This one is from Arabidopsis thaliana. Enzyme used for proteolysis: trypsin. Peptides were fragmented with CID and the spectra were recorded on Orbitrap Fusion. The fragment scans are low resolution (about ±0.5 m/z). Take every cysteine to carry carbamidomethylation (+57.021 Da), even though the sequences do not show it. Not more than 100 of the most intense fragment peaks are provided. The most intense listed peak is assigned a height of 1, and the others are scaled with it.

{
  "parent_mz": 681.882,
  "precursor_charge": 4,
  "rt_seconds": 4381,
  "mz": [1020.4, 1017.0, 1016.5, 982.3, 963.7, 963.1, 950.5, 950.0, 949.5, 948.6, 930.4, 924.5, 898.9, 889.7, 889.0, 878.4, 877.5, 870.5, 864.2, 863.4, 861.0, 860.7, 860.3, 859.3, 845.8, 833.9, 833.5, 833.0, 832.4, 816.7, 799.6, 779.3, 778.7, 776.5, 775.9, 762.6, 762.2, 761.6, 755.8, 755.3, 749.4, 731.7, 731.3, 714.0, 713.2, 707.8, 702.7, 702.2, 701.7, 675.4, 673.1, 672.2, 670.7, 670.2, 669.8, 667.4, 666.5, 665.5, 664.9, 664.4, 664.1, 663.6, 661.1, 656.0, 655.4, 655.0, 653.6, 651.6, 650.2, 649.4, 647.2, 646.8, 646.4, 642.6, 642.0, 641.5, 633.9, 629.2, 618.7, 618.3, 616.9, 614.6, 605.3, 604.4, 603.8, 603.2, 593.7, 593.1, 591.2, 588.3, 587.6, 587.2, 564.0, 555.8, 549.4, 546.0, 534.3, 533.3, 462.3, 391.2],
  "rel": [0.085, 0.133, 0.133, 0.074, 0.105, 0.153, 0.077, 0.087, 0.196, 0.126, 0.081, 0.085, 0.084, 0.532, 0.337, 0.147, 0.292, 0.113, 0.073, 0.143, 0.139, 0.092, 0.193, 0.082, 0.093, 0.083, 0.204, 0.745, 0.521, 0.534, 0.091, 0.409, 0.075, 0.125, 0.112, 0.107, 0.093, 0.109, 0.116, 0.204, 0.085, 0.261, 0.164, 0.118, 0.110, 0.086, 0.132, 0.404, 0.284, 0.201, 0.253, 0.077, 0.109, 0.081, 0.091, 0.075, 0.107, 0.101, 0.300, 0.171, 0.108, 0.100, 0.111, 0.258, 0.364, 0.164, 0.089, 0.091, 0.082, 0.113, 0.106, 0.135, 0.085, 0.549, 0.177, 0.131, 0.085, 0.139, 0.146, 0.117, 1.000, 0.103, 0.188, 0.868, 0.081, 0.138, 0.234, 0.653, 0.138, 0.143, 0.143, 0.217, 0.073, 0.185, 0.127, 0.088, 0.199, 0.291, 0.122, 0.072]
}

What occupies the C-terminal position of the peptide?
Lysine (K)

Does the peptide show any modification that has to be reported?
None.

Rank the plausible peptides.
LTAFELVHEKIPATLIADSAAAALMK, 99%

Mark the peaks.
391.2: y3, 462.3: y4, 533.3: y5, 604.4: y6, 877.5: y9, 948.6: y10, 779.3: y16(2+), 832.4: b15(2+), 889.0: b16(2+), 593.1: b16(3+), 616.9: b17(3+), 982.3: b18(2+), 655.4: b18(3+), 816.7: b24(3+), 675.4: y7 or b6, 605.3: y6 13C, 878.4: y9 13C

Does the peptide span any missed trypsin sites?
The sequence shows 1: after K10.